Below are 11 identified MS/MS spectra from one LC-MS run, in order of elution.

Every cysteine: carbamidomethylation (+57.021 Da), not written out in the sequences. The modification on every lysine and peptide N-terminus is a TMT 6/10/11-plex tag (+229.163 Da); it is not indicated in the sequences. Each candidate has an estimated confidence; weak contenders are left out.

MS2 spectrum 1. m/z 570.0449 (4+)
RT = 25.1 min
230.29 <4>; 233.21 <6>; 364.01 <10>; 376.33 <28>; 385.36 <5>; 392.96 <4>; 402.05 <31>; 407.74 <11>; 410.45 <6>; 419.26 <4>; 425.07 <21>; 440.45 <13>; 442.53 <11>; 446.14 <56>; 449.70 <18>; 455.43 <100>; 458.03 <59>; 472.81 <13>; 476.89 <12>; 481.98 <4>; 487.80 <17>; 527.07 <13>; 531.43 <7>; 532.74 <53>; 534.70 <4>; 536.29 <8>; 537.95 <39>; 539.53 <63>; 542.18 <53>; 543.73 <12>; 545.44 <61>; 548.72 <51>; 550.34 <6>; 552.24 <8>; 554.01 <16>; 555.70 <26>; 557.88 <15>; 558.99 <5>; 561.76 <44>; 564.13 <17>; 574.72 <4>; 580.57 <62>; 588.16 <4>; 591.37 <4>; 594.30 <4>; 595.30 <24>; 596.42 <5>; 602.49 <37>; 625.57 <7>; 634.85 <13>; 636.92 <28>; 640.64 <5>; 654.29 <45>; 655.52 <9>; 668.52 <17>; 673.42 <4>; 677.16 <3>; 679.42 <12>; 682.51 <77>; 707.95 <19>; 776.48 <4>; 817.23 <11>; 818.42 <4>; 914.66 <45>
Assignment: YSDKHNCPYDYK [secure]
Chemical formula: C94[13C]12H156N21[15N]3O29S
Calculated monoisotopic mass: 2276.1504 Da
Stretches of unproven order: Y1-D3
Annotation: 376.33 is y1; 402.05 is b6^3+; 455.43 is b7^3+; 458.03 is y5^2+; 476.89 is b4^2+; 487.80 is b8^3+; 537.95 is y6^2+; 539.53 is y2; 542.18 is b9^3+; 545.44 is b5^2+; 561.76 is y9^3+; 580.57 is b10^3+; 595.30 is b3; 596.42 is b3 M+1; 602.49 is b6^2+; 634.85 is b11^3+; 654.29 is y3; 673.42 is b7-H2O^2+; 682.51 is b7^2+; 817.23 is y4; 818.42 is y4 M+1; 914.66 is y5

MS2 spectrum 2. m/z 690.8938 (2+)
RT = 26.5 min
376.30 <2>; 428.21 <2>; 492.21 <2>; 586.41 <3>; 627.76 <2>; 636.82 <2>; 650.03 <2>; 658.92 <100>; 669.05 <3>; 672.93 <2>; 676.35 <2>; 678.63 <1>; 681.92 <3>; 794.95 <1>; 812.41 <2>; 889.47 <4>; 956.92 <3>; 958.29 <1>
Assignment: M[Oxidation]DTTTPLK [probable]
Chemical formula: C54[13C]8H107N11[15N]2O19S
Calculated monoisotopic mass: 1379.7736 Da
Stretches of unproven order: M1-D2, P6-L7
Annotation: 376.30 is y1; 492.21 is b2; 586.41 is y3; 676.35 is b4-H2O; 681.92 is parent-H2O^2+; 889.47 is y6

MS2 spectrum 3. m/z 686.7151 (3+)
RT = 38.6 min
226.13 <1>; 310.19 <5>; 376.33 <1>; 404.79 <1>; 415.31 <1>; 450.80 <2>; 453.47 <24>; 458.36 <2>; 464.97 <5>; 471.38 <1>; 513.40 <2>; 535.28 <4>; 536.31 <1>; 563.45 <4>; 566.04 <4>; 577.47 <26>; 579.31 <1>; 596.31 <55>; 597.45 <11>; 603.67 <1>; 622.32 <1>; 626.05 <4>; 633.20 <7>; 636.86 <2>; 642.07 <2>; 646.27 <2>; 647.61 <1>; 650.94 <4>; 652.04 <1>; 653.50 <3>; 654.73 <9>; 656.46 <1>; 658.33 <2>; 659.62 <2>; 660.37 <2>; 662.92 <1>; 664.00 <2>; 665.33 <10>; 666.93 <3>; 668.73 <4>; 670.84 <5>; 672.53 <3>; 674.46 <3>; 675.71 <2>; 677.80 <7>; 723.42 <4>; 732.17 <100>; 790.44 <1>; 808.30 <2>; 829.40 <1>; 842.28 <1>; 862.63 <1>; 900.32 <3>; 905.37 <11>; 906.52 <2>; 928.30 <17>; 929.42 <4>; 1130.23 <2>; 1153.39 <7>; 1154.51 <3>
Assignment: RAVESGVPQPPDPPVQR [probable]
Chemical formula: C87[13C]4H149N26[15N]O27
Calculated monoisotopic mass: 2057.1221 Da
Stretches of unproven order: R1-V7, P13-R17
Annotation: 453.47 is y8^2+; 513.40 is b8^2+; 577.47 is b9^2+; 596.31 is y5; 597.45 is y5 M+1; 626.05 is b10^2+; 665.33 is b11-H2O^2+; 674.46 is b11^2+; 732.17 is b12^2+; 808.30 is y7; 905.37 is y8; 906.52 is y8 M+1; 928.30 is b7; 929.42 is b7 M+1; 1153.39 is b9; 1154.51 is b9 M+1

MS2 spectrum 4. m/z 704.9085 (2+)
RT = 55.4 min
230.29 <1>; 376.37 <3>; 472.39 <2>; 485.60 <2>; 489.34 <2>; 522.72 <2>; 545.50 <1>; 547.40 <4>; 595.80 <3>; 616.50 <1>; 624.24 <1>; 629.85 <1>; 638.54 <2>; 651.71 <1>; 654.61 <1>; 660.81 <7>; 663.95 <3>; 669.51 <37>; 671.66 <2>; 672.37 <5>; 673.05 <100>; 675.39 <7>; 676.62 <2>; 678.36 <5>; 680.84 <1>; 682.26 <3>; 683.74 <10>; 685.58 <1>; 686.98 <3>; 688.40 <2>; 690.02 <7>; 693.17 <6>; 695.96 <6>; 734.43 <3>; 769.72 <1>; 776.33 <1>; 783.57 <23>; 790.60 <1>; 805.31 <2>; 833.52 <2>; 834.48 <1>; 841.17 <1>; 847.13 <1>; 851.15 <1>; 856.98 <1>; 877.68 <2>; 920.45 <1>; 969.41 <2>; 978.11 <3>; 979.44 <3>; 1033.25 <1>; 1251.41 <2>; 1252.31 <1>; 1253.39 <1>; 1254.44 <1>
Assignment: LEM[Oxidation]DSVLK [probable]
Chemical formula: C56[13C]8H111N11[15N]2O19S
Calculated monoisotopic mass: 1407.8049 Da
Stretches of unproven order: L1-D4, S5-L7
Annotation: 376.37 is y1; 675.39 is y4; 695.96 is parent-H2O^2+; 734.43 is b4

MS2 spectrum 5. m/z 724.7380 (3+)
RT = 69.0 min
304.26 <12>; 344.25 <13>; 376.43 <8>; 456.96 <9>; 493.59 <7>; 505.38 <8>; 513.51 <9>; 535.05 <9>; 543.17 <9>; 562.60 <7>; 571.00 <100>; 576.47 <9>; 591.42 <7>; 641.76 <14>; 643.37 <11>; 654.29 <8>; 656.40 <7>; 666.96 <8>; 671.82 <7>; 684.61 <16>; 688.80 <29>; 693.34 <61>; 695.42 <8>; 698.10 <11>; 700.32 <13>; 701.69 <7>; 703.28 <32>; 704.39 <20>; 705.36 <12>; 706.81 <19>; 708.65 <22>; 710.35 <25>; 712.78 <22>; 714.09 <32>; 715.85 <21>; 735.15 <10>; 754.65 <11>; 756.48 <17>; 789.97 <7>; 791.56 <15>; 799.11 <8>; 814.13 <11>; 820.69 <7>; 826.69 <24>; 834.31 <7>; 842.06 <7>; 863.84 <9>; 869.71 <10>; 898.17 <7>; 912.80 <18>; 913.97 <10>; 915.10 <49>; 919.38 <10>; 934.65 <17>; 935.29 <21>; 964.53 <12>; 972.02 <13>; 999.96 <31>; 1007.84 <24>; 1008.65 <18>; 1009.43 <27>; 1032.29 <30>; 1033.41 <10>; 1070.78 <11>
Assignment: NPNKLDINTLTGEER [secure]
Chemical formula: C87[13C]8H160N24[15N]2O31
Calculated monoisotopic mass: 2171.1952 Da
Stretches of unproven order: P2-K4, G12-E13
Annotation: 304.26 is y2; 344.25 is b1; 456.96 is b4^2+; 513.51 is b5^2+; 571.00 is b6^2+; 591.42 is y5; 684.61 is b8^2+; 735.15 is b9^2+; 791.56 is b10^2+; 842.06 is b11^2+; 915.10 is y14^2+; 919.38 is y8; 935.29 is b13^2+; 999.96 is b14^2+

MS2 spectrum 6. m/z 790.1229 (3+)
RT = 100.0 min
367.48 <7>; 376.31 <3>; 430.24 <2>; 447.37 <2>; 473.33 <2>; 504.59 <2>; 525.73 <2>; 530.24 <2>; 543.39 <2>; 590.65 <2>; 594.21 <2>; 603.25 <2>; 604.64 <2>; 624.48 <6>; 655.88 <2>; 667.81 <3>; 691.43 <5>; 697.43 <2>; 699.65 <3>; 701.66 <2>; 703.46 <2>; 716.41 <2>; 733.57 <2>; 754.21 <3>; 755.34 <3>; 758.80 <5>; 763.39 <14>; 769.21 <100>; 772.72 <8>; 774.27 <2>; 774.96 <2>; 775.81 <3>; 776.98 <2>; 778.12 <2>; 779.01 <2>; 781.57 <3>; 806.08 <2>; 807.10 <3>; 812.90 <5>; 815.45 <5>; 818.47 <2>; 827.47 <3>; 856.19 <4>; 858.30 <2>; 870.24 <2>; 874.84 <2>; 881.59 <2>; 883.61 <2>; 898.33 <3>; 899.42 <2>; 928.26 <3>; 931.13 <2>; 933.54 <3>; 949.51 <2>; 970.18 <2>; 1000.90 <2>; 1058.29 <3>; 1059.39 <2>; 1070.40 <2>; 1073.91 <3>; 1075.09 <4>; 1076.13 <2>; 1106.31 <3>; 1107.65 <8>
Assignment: TVLSNNLSPFAM[Oxidation]DKK [probable]
Chemical formula: C97[13C]12H181N22[15N]3O30S
Calculated monoisotopic mass: 2367.3441 Da
Stretches of unproven order: T1-V2, L3-S8, P9-D13
Annotation: 376.31 is y1; 430.24 is b2; 655.88 is y7^2+; 818.47 is b13^2+

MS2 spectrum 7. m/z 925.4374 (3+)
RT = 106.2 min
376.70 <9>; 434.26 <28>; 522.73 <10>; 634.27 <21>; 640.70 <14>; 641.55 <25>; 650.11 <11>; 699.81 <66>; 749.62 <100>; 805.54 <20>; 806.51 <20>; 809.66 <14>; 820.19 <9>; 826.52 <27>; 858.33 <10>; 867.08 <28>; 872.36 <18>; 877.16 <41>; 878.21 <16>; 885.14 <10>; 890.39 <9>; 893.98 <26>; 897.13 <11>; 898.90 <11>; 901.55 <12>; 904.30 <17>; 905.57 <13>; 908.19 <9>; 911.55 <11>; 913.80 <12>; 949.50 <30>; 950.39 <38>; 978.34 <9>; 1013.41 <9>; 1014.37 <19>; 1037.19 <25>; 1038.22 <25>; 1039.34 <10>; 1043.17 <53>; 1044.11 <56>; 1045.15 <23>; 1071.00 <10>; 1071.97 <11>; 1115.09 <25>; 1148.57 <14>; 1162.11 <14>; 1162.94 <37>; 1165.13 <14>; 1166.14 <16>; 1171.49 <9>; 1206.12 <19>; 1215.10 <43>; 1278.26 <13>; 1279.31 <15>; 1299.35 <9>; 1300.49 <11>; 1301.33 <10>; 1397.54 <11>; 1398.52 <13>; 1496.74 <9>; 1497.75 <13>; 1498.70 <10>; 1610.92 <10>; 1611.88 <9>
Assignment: VM[Oxidation]EM[Oxidation]YQPSAVVLQCGADSLSGDR [probable]
Chemical formula: C112[13C]4H189N30[15N]O41S3
Calculated monoisotopic mass: 2773.2924 Da
Stretches of unproven order: V1-Q6, P7-V10, S18-L19, S20-D22
Annotation: 434.26 is y4; 634.27 is y6; 805.54 is b12^2+; 820.19 is y8; 877.16 is y9; 878.21 is y9 M+1; 949.50 is b14^2+; 978.34 is b15^2+; 1013.41 is b16^2+; 1037.19 is y10; 1043.17 is b6; 1071.00 is b17^2+; 1162.11 is b19-H2O^2+; 1278.26 is y12; 1300.49 is b22^2+; 1397.54 is b10; 1496.74 is b11

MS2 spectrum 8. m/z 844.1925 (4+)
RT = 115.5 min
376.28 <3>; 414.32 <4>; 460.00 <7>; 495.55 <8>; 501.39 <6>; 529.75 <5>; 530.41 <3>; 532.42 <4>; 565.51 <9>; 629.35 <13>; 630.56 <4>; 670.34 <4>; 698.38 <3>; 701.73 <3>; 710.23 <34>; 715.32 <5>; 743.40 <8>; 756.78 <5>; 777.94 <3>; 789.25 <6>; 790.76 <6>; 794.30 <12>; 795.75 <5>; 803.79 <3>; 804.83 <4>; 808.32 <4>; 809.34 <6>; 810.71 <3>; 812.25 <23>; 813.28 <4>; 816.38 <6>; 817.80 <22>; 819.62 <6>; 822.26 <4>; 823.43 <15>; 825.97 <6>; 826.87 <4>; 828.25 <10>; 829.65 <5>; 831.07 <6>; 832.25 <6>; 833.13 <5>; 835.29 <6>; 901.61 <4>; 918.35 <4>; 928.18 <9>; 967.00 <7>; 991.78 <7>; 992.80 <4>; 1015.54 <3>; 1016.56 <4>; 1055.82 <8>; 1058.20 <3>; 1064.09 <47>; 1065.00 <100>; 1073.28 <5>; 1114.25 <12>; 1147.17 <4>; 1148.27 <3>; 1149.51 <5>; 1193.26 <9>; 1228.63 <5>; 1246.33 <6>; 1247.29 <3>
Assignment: GTLQCEASAVPSAEFQWYKDDKR [probable]
Chemical formula: C141[13C]12H236N35[15N]3O45S
Calculated monoisotopic mass: 3372.7381 Da
Stretches of unproven order: G1-L3, P11-D21, K22-R23
Annotation: 501.39 is b3; 532.42 is y2; 629.35 is b4; 710.23 is y13^3+; 743.40 is y14^3+; 789.25 is b5; 918.35 is b6; 1065.00 is y13^2+; 1114.25 is y14^2+; 1149.51 is y15^2+; 1193.26 is y16^2+

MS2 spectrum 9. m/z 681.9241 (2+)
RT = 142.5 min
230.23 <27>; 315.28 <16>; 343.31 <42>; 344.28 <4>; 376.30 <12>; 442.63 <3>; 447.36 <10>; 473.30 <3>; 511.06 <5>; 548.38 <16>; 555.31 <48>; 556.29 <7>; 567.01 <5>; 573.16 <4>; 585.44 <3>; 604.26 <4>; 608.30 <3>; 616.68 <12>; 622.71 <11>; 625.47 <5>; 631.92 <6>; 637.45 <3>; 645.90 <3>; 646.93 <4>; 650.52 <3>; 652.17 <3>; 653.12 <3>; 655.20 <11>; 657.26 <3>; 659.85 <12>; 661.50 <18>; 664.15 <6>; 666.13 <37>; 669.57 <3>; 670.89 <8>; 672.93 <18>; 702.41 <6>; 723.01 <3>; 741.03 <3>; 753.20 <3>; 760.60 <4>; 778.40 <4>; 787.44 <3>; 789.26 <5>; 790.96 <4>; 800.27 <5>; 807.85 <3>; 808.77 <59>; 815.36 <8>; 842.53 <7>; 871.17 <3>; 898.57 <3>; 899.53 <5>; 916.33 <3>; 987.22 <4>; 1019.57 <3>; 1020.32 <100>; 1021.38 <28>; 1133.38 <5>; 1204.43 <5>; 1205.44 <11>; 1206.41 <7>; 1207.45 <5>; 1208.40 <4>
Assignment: LPDFLTAK [secure]
Chemical formula: C59[13C]8H109N11[15N]2O16
Calculated monoisotopic mass: 1361.8324 Da
Stretches of unproven order: P2-D3
Annotation: 315.28 is a1; 343.31 is b1; 376.30 is y1; 447.36 is y2; 548.38 is y3; 555.31 is b3; 556.29 is b3 M+1; 661.50 is y4; 672.93 is parent-H2O^2+; 702.41 is b4; 808.77 is y5; 815.36 is b5; 898.57 is b6-H2O

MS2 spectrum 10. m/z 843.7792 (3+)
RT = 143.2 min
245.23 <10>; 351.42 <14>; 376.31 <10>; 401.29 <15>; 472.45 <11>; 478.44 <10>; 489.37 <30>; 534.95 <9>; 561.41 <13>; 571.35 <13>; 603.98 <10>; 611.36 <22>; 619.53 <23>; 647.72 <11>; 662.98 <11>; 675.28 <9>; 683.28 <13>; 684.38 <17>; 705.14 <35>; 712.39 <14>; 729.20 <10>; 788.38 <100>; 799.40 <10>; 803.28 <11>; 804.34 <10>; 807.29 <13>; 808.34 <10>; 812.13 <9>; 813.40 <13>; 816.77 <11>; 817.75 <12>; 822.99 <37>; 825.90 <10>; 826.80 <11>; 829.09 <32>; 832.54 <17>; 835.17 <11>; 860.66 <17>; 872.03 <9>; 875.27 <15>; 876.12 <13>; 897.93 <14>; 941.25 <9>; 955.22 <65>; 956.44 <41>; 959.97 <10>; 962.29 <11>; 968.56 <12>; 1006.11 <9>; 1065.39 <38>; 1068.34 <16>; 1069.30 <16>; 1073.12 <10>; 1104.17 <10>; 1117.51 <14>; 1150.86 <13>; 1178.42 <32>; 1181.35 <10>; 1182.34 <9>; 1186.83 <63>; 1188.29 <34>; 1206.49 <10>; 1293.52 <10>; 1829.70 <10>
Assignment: GNPLTQDILNLYQEPDGTRR [secure]
Chemical formula: C106[13C]4H178N31[15N]O36
Calculated monoisotopic mass: 2528.3186 Da
Stretches of unproven order: G1-N2, P3-L4, Q6-D7, N10-L11, Y12-E14, P15-D16, G17-R19
Annotation: 245.23 is y4^2+; 351.42 is y6^2+; 401.29 is b2; 478.44 is b7^2+; 489.37 is y4; 534.95 is b8^2+; 561.41 is y9^2+; 611.36 is b4; 675.28 is y11^2+; 683.28 is y6-H2O; 684.38 is y6-NH3 or a5; 705.14 is b11^2+; 712.39 is b5; 788.38 is y13^2+; 813.40 is y7-NH3; 959.97 is y16^2+; 1065.39 is y18^2+; 1178.42 is b19^2+

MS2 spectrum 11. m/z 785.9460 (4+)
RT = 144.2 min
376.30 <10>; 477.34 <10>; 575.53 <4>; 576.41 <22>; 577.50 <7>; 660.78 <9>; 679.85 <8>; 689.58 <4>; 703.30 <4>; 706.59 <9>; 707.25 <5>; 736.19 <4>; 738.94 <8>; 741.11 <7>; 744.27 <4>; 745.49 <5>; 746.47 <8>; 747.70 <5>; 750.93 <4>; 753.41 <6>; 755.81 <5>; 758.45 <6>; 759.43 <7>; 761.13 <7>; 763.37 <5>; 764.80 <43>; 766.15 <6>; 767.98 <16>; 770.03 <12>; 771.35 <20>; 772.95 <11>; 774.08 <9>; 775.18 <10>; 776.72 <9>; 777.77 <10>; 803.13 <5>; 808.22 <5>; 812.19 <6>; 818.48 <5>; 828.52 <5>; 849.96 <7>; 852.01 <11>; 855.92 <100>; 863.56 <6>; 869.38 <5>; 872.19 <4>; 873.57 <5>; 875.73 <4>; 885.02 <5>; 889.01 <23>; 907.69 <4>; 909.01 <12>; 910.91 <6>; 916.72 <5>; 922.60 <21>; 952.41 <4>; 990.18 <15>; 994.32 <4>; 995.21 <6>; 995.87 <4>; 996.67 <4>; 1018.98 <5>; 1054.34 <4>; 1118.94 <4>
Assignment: KNQM[Oxidation]QIASTLLNYGAETNIVTK [secure]
Chemical formula: C129[13C]12H237N32[15N]3O42S
Calculated monoisotopic mass: 3139.7520 Da
Stretches of unproven order: K1-L10, Y13-N18
Annotation: 376.30 is y1; 477.34 is y2; 576.41 is y3; 577.50 is y3 M+1; 689.58 is y4; 776.72 is y12^2+; 852.01 is b11^2+; 909.01 is b12^2+

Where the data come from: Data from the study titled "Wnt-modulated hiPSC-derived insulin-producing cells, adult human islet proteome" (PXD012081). Sample from Homo sapiens. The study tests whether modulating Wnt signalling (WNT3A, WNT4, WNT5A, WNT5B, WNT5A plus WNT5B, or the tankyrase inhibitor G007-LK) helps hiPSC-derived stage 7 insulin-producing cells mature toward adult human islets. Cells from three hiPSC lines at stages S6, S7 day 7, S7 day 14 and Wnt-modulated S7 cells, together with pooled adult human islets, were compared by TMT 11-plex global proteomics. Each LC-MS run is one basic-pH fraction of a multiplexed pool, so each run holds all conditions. Experimental condition: run type: fraction series; material: hiPSC-derived pancreatic endocrine cells and adult pancreatic islets (mixed in TMT pool); extract: basic pH reversed-phase peptide fraction. The protein sample was treated with trypsin for digestion. Instrument and fragmentation method: Orbitrap Fusion, CID. Fragments were measured at unit resolution, so match them within 0.5 m/z.